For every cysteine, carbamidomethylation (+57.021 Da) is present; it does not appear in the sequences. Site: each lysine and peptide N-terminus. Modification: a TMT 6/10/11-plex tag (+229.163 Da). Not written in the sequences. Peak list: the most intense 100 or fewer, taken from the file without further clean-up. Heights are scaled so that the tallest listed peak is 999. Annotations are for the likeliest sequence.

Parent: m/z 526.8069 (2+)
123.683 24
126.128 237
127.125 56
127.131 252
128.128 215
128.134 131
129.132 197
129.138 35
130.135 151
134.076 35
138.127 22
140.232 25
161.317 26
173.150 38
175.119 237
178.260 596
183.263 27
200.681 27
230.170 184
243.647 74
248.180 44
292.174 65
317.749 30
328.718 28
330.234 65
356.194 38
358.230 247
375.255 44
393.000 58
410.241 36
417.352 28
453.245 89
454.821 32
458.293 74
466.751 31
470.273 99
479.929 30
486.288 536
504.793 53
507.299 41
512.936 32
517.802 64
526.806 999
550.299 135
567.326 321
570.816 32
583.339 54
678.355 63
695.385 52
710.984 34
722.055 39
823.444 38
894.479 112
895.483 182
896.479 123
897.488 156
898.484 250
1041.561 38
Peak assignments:
175.119	y1
470.273	y4
567.326	y5
695.385	y6
358.230	b1
486.288	b2
583.339	b3
356.194	y3-NH3
453.245	y4-NH3
550.299	y5-NH3
678.355	y6-NH3
330.234	a1
458.293	a2
517.802	precursor-H2O++
526.806	precursor++
230.170	cleaved tag
126.128	reporter
127.125	reporter
127.131	reporter
128.128	reporter
128.134	reporter
129.132	reporter
129.138	reporter
130.135	reporter
Top hit: QQPPPTR
How sure: very likely, 95%
Calculated monoisotopic mass: 1051.5977 Da | Mass error: +1.4 ppm | Matched intensity: 65% | Source protein: Wee1-like protein kinase (Wee1, A0A061I765) | Location: 7-13 | Taxon: Cricetulus griseus

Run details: Source species: Cricetulus griseus. Conditions of this sample: tmt channels: CHO-K1-IgG cells, CHL-YN-IgG cells, lung tissue (triplicates); fraction: 23. The enzyme used for digestion was trypsin. Fragment spectra were generated by HCD and measured on Orbitrap Fusion Lumos.